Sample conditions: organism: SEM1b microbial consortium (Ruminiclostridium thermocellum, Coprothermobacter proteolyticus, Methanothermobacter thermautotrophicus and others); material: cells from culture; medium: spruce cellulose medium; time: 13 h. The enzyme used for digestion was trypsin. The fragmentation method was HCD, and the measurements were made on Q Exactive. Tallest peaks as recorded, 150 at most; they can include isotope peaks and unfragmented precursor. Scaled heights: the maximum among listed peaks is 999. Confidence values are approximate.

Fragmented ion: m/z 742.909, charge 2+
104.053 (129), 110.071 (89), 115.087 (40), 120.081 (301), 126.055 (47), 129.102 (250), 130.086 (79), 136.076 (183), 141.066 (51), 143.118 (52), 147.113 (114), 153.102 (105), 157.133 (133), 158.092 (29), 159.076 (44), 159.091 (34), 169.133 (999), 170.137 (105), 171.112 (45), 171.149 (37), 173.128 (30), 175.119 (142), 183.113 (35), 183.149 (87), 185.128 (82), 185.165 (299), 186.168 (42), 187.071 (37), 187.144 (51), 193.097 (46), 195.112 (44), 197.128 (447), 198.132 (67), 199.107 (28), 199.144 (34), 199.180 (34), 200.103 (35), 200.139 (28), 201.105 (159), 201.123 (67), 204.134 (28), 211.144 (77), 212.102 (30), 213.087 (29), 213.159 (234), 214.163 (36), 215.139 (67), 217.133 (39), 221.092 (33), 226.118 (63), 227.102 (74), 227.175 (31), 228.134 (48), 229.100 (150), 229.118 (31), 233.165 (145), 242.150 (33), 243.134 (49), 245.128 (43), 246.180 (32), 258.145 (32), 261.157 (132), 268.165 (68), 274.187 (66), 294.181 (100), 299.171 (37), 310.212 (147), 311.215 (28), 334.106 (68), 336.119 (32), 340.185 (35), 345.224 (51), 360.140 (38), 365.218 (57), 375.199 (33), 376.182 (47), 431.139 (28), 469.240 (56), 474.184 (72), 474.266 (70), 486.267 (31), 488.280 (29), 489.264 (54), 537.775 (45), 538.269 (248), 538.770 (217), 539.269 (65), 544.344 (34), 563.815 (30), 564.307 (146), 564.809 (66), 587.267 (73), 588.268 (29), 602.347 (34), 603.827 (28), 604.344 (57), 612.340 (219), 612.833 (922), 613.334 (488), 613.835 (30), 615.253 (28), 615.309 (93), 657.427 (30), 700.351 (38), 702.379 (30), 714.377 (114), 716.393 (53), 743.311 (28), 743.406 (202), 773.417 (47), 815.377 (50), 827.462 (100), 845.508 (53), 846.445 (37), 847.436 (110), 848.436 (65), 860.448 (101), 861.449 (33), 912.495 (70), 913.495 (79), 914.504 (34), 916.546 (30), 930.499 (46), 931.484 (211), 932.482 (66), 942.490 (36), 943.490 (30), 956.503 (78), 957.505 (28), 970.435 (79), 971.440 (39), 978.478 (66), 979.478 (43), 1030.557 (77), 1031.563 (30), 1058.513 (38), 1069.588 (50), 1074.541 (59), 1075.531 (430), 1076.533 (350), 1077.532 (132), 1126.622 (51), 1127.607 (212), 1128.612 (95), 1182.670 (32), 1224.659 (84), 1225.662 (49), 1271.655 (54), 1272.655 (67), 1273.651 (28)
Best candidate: LFPPVASALN(deam)ELGR
Certainty: good
Mods: deamidation on N10
Molecular formula: C68H109N17O20
Calculated mass: 1483.8035 Da
Matched intensity: 28%
Bond coverage: 10 of 13
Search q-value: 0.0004
From protein: Beta-lactamase domain protein (Cthe_1485, A3DFI5)
Position in protein: 332-345
Species: Acetivibrio thermocellus
Observed mass: 1483.803 Da
Order not fixed by the main ion series: L1-F2, L9-N10, L12-G13
Ion assignments: 175.119 y1; 345.224 y3; 474.266 y4; 702.379 y6; 773.417 y7; 860.448 y8; 931.484 y9; 1030.557 y10; 1127.607 y11; 564.307 y11²⁺; 1224.659 y12; 612.833 y12²⁺; 261.157 b2; 158.092 y1-NH3; 603.827 y12-H2O²⁺; 233.165 a2; 258.145 VAS internal; 268.165 PVA internal; 294.181 PPV internal; 365.218 PPVA internal; 120.081 imm(F); 564.809 y11²⁺ 13C; 613.334 y12²⁺ 13C; 613.835 y12²⁺ 13C2; 861.449 y8 13C; 932.482 y9 13C; 1031.563 y10 13C; 1128.612 y11 13C; 1225.662 y12 13C